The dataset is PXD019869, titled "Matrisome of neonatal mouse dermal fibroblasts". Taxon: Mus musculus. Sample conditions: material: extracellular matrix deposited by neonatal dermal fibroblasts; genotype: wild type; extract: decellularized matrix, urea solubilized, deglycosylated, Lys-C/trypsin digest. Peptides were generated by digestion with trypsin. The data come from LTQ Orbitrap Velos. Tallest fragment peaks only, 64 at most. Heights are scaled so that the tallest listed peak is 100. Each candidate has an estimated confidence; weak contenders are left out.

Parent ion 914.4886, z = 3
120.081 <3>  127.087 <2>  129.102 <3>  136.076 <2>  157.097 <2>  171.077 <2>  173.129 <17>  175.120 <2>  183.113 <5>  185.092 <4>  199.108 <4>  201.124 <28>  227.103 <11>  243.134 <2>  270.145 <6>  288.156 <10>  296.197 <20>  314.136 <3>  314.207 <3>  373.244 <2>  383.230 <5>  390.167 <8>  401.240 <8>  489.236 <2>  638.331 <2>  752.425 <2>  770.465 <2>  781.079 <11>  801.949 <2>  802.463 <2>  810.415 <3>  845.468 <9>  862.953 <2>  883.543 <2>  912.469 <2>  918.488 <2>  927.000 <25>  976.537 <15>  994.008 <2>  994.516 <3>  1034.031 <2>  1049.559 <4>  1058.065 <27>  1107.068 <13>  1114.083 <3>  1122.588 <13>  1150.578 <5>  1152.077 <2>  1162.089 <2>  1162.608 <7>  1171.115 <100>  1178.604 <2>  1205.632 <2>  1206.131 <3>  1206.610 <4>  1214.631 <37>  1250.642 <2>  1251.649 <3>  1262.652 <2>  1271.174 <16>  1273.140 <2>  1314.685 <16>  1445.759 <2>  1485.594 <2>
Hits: {"ISLSPEYVYSVSTFRELPRLEQK": "almost certain"}
Elemental formula: C125H197N31O38
Calculated monoisotopic mass: 2740.4436 Da
Precursor mass error: +0.1 ppm
Intensity explained: 85%
Bond coverage: 12 of 22
Protein: Collagen alpha-3(VI) chain (Col6a3, E9PWQ3)
Organism: Mus musculus
Precursor neutral mass: 2740.444 Da
Order not shown by the fragments: S12-E16, L17-K23
What each peak is:
120.081 <3>[imm(F)]  127.087 <2>[?]  129.102 <3>[y1-H2O]  136.076 <2>[imm(Y)]  157.097 <2>[int. SP-CO]  171.077 <2>[?]  173.129 <17>[a2]  175.120 <2>[?]  183.113 <5>[b2-H2O]  185.092 <4>[int. SP]  199.108 <4>[int. PE-CO]  201.124 <28>[b2]  227.103 <11>[int. PE]  243.134 <2>[int. EL]  270.145 <6>[int. SLS-H2O]  288.156 <10>[int. SLS]  296.197 <20>[b3-H2O]  314.136 <3>[int. SPE]  314.207 <3>[b3]  373.244 <2>[a4]  383.230 <5>[b4-H2O]  390.167 <8>[int. PEY]  401.240 <8>[b4]  489.236 <2>[int. PEYV]  638.331 <2>[?]  752.425 <2>[y12²⁺]  770.465 <2>[?]  781.079 <11>[?]  801.949 <2>[y13²⁺]  802.463 <2>[?]  810.415 <3>[?]  845.468 <9>[y14²⁺]  862.953 <2>[?]  883.543 <2>[y7]  912.469 <2>[?]  918.488 <2>[y15-NH3²⁺]  927.000 <25>[y15²⁺]  976.537 <15>[y16²⁺]  994.008 <2>[?]  994.516 <3>[?]  1034.031 <2>[?]  1049.559 <4>[y17-NH3²⁺]  1058.065 <27>[y17²⁺]  1107.068 <13>[?]  1114.083 <3>[y18-NH3²⁺]  1122.588 <13>[y18²⁺]  1150.578 <5>[?]  1152.077 <2>[?]  1162.089 <2>[?]  1162.608 <7>[y19-NH3²⁺]  1171.115 <100>[y19²⁺]  1178.604 <2>[?]  1205.632 <2>[y20-H2O²⁺]  1206.131 <3>[y20-H2O²⁺ iso1]  1206.610 <4>[?]  1214.631 <37>[y20²⁺]  1250.642 <2>[?]  1251.649 <3>[?]  1262.652 <2>[y21-NH3²⁺]  1271.174 <16>[y21²⁺]  1273.140 <2>[?]  1314.685 <16>[y22²⁺]  1445.759 <2>[?]  1485.594 <2>[?]